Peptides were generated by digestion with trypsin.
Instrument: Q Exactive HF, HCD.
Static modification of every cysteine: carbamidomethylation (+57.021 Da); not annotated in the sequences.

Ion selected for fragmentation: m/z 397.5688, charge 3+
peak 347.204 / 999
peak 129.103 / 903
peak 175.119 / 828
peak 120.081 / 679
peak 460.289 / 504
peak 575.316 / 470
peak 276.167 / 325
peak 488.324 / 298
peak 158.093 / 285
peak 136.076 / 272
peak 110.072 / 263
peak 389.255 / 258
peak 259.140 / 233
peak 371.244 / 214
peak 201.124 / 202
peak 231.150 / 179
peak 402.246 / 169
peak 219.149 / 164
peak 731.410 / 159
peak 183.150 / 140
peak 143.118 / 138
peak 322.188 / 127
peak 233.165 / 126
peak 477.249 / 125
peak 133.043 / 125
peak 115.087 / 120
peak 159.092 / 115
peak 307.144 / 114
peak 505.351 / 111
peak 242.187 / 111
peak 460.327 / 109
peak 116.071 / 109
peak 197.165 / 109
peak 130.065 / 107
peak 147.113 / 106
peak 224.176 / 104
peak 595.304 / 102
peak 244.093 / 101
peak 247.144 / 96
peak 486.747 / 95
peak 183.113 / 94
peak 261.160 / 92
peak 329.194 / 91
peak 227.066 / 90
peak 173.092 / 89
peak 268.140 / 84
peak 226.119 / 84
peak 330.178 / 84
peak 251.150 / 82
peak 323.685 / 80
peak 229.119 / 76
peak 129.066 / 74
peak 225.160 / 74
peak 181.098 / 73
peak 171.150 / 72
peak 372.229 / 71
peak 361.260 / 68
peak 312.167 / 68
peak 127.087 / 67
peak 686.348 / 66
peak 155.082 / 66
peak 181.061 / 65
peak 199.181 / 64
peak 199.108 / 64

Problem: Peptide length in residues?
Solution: Number of residues: 10.

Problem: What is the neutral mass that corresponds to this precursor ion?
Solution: The value is 1189.685 Da, the product of (m/z − 1.00728) and 3.

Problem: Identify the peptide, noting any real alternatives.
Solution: KLFVQDLATR 99%

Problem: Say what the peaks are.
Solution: imm. F (120.081), internal AT-H2O (155.082), y1-NH3 (158.093), internal AT (173.092), y1 (175.119), internal DL-CO (201.124), internal FV-CO (219.149), b2-H2O (224.176), b2-NH3 (225.160), internal DL (229.119), internal LF-CO (233.165), b2 (242.187), internal QD (244.093), internal FV (247.144), y2-NH3 (259.140), internal LF (261.160), y2 (276.167), y3-H2O (329.194), y3-NH3 (330.178), y3 (347.204), a3 (361.260), b3-H2O (371.244), b3-NH3 (372.229), b3 (389.255), y4 (460.289), a4 (460.327), b4 (488.324), y5 (575.316), y6-NH3 (686.348), b6 (731.410)